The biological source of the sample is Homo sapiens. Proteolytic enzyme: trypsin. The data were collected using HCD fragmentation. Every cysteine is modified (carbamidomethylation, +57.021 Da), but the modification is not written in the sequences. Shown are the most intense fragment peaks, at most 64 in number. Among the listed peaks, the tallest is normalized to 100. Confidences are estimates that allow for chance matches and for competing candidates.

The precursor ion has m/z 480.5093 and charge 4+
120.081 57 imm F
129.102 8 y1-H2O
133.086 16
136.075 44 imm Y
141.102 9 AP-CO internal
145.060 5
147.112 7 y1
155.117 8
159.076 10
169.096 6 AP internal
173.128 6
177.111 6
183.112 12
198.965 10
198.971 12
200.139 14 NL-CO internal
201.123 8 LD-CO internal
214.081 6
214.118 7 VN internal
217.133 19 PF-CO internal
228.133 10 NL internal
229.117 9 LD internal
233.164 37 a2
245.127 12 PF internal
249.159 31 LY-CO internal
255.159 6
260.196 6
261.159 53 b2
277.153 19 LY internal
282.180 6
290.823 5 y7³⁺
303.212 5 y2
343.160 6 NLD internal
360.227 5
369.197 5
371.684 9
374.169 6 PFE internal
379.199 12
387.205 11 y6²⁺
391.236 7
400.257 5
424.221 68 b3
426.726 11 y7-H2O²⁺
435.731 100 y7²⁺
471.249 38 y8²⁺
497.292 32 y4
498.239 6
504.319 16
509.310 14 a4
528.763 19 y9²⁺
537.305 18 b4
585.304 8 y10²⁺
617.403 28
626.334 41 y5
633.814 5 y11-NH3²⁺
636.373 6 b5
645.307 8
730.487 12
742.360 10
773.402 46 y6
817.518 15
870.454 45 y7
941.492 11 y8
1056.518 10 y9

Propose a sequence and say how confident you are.
FLYIVNLDAPFEGHRK, probability 99%

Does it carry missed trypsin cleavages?
It contains 1, located after R15.

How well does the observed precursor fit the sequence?
Theory gives m/z 480.5098; the error is then -1.1 ppm.